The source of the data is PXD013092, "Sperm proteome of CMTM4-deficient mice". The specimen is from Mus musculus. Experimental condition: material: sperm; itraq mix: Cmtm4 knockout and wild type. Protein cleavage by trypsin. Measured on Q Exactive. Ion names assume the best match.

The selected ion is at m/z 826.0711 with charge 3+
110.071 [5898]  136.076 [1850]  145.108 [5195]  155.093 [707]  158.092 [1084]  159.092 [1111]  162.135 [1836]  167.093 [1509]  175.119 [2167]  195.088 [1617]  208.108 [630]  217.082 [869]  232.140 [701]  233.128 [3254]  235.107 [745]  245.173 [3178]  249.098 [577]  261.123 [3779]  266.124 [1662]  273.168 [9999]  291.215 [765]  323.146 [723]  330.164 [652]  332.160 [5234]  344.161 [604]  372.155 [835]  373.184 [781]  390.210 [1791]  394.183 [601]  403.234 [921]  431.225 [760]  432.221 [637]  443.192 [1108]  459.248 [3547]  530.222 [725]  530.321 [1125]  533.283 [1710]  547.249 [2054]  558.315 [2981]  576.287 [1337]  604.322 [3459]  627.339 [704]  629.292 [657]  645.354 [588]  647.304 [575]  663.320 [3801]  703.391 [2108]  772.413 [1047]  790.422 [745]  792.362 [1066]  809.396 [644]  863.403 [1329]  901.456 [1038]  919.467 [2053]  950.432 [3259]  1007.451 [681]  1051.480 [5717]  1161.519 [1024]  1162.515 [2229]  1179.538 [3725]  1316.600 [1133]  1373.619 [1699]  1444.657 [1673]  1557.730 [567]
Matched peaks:
| m/z | ion |
|---|---|
| 273.168 | b1+ |
| 110.071 | imm. H |
| 1051.480 | y10+ |
| 332.160 | y6++ |
| 145.108 | cleaved tag |
| 663.320 | y6+ |
| 261.123 | internal-PY |
| 1179.538 | y11+ |
| 604.322 | b4+ |
| 950.432 | y9+ |
| 233.128 | internal-PY-CO |
| 245.173 | a1+ |
| 1162.515 | y11-NH3+ |
| 175.119 | y1+ |
| 703.391 | b5+ |
| 919.467 | b7+ |
| 136.076 | imm. Y |
| 390.210 | y4+ |
| 533.283 | b3+ |
| 1373.619 | y13+ |
| 1444.657 | y14+ |
| 266.124 | internal-HQ |
| 195.088 | internal-GH |
| 167.093 | internal-GH-CO |
| 576.287 | y5+ |
| 863.403 | y8+ |
| 1316.600 | y12+ |
| 159.092 | imm. W |
| 158.092 | y1-NH3+ |
| 792.362 | y7+ |
| 772.413 | b6-H2O+ |
| 901.456 | b7-H2O+ |
| 1161.519 | y11-H2O+ |
| 217.082 | internal-SE |
| 373.184 | y4-NH3+ |
| 235.107 | internal-YA |
| 790.422 | b6+ |
| 323.146 | internal-GHQ |
| 232.140 | y2+ |
| 330.164 | internal-SEL |
| 394.183 | internal-AGHQ |
| 647.304 | internal-PYAVSE |
| 1557.730 | y15+ |
Peptide call: (+144.10)-QPYAVSELAGHQTSAESWGTGR - 99%
Modified residues: an iTRAQ 4-plex tag on the N-terminus; Elemental formula: C104[13C]3H162N31[15N]O36; Backbone bonds with an ion: 19 of 21; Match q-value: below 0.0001; Taxon: Mus musculus; Order taken from the database: P2-Y3, G19-T20